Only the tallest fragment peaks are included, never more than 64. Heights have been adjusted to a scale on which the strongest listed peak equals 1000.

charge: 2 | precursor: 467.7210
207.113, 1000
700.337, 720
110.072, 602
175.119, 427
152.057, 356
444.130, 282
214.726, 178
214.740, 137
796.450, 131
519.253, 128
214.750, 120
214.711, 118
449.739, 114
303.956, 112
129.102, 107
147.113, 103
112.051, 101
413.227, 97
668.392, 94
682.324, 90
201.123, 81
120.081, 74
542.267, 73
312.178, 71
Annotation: 175.119: y1 +R, 312.178: y2 +H, 413.227: y3 +T, 542.267: y4 +E, 700.337: y6 +GT, 682.324: y6-18, 207.113: a2, 110.072: immonium H, 120.081: immonium F
Putative peptide: SFGTETHR (0.99)
Precursor error: -3.2 ppm
Protein: Rapamycin-insensitive companion of mTOR (Rictor, Q6QI06)
Observed mass: 933.427 Da

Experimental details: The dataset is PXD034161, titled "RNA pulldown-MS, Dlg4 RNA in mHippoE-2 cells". Sampled organism(s): Mus musculus. Sample conditions: strain: mHippoE-2; material: hippocampal cell line lysate; extract: RNA pulldown, streptavidin-agarose, biotin elution. Digestion: trypsin. Instrument for these spectra: Q Exactive HF.